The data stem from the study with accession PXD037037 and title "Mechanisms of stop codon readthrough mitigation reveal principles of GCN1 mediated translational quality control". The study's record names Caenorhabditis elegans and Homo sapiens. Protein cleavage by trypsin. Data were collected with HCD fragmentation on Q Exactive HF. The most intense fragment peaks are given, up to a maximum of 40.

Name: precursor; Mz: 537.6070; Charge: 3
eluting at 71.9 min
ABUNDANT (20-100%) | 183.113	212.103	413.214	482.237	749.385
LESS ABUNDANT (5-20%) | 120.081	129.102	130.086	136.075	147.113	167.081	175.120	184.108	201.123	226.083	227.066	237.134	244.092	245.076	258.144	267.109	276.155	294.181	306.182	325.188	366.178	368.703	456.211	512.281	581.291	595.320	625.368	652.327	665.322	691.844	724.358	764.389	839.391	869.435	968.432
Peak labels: 147.113 (y1), 276.155 (y2), 413.214 (y3), 512.281 (y4), 625.368 (y5), 869.435 (y7), 691.844 (y11^2+), 129.102 (y1-H2O), 130.086 (y1-NH3), 258.144 (y2-H2O), 368.703 (y6-H2O^2+), 482.237 (b4-H2O), 595.320 (b5-H2O), 724.358 (b6-H2O), 839.391 (b7-H2O), 968.432 (b8-H2O), 201.123 (a2), 366.178 (VHE internal)
ID: EVDRLEDELVHEK
Probability: 0.99
PTMs: none
Elemental formula: C68H111N19O26
Monoisotopic mass: 1609.7948 Da
Mass error: +2.7 ppm
Cleavages seen: 7 of 12
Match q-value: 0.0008
Protein match: Tropomyosin isoforms a/b/d/f (lev-11, Q22866)
Location: 252-264
Neutral mass: 1609.799 Da
Order taken from the database: E1-V2, D3-E6, D7-E8